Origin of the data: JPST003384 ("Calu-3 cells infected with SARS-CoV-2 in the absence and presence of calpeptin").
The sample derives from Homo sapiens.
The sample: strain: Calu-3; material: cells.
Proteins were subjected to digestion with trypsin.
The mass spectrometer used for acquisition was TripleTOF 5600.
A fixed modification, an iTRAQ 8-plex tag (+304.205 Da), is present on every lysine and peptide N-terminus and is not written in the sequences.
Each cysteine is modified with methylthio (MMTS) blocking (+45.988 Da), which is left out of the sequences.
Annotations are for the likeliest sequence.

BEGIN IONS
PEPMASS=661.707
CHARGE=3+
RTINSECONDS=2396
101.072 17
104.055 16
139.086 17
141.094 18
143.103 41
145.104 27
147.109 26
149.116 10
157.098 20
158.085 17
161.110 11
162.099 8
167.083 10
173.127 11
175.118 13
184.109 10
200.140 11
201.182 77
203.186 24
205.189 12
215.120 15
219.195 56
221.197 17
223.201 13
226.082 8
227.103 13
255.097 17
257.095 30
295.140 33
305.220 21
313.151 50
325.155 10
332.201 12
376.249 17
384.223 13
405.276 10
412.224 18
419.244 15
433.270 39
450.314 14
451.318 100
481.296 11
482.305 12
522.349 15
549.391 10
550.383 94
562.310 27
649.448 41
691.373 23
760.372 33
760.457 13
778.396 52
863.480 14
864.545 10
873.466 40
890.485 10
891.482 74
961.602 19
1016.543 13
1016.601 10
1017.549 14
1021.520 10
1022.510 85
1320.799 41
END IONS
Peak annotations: y1 +K 451.318 | y2 +V 550.383 | y3 +V 649.448 | y5 +SQ 864.545 | y6 +P 961.602 | y6^2+ 481.296 | b1 +Q 433.270 | b2 +E 562.310 | b4 +ES 778.396 | b5 +L 891.482 | b6 +M 1022.510 | b4-18 760.372 | b5-18 873.466 | a1 405.276 | a5 863.480 | int PSQ-18 295.140 | int PSQ 313.151 | immonium Q 101.072 | immonium M 104.055
Interpretation: QEESLMPSQVVK (very strong)
Calculated monoisotopic mass: 1982.0968 Da | Bonds covered: 9 of 11 | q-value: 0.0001 | Stretches of unproven order: E3-S4, S8-Q9